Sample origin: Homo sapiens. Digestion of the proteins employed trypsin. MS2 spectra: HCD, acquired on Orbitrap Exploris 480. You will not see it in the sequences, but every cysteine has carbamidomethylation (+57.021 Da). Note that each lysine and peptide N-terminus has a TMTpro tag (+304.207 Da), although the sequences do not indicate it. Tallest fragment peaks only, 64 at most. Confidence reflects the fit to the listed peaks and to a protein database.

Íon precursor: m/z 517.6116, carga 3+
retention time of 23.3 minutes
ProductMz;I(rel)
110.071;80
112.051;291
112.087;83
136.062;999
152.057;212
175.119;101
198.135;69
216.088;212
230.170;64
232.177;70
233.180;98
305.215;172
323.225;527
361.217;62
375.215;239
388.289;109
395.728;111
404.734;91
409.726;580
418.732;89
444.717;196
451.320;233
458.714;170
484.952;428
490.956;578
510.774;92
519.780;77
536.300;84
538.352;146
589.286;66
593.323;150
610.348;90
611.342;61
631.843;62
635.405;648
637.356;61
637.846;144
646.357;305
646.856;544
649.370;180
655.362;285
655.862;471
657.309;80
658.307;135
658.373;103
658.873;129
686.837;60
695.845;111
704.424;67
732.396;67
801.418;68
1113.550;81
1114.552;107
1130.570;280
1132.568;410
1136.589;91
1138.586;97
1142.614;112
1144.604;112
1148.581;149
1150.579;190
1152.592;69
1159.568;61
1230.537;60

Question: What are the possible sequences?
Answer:
1. GSSGRS(+79.97)PSK 99%

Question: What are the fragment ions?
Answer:
- 112.087: R-NH3 immonium
- 305.215: tag ion
- 375.215: b5 2+
- 409.726: b6-H3PO4 2+
- 451.320: y1
- 458.714: b6 2+
- 484.952: prec-H3PO4 3+
- 536.300: b3
- 538.352: y2
- 593.323: b4
- 635.405: y3
- 704.424: y4-H3PO4
- 732.396: b5-NH3

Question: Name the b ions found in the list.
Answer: b3, b4, b5 and b6.

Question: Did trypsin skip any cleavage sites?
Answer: 1 found, after R5.